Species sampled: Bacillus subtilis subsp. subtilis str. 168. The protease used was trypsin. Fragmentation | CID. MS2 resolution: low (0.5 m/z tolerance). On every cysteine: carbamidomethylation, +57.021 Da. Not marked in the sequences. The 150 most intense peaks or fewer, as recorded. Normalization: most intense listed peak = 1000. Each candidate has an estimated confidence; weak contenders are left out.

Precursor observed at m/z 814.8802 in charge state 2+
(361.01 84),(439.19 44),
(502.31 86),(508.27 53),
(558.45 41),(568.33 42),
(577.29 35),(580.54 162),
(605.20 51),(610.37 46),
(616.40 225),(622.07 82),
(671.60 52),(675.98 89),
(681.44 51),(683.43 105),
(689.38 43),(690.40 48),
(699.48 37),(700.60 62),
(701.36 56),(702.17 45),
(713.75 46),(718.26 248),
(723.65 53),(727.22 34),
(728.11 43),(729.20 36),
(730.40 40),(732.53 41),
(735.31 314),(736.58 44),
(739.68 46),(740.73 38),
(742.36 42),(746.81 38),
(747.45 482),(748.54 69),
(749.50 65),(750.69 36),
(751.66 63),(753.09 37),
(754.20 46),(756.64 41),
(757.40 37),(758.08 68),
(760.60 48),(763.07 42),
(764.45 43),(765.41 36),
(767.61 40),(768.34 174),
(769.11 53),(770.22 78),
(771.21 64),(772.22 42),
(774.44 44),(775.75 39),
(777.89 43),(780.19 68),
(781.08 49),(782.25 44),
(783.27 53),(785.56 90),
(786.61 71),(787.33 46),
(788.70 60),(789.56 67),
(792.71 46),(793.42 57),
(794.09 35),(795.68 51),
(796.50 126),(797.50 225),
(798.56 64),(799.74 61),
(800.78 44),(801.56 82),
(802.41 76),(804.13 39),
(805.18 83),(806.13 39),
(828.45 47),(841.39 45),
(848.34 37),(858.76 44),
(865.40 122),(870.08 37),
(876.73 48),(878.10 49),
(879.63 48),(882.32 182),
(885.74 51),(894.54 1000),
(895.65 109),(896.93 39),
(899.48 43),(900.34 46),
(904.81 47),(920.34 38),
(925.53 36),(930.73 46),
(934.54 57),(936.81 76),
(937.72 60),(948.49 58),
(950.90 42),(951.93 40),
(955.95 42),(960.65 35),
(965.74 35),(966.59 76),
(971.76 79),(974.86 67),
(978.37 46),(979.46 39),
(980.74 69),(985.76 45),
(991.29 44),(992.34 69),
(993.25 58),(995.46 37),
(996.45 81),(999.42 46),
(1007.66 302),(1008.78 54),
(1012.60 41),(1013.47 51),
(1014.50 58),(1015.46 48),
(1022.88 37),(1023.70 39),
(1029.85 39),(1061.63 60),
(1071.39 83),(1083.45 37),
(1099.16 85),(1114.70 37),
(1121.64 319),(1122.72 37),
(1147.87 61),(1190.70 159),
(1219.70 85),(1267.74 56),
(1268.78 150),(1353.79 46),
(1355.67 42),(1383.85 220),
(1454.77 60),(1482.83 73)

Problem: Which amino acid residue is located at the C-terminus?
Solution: Arginine [R].

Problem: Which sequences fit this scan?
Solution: NMDFNLFMNDIVR 99%

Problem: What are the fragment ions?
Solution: 894.54 is y7 | 747.45 is y6 | 1121.64 is y9 | 735.31 is b6 | 1007.66 is y8 | 718.26 is b6-17 | 616.40 is y5 | 1383.85 is y11 | 882.32 is b7 | 1268.78 is y10 | 865.40 is b7-17 | 895.65 is y7 13C | 683.43 is y11-18(2+) | 502.31 is y4 | 361.01 is b3 | 622.07 is b5 | 996.45 is b8-17 | 748.54 is y6 13C | 1454.77 is b12 | 1008.78 is y8 13C | 508.27 is b4 | 1013.47 is b8 | 605.20 is b5-17 | 1355.67 is b11 | 995.46 is b8-18 | 1122.72 is y9 13C

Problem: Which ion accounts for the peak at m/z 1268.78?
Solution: The peak at m/z 1268.78 is y10: the last 10 residues (FNLFMNDIVR), charge 1+.

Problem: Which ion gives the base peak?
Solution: The peak at m/z 894.54 belongs to y7, i.e. the last 7 residues (FMNDIVR), charge 1+.

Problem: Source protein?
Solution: Bacilliredoxin BrxB (brxB, P54534), residues 2 to 14.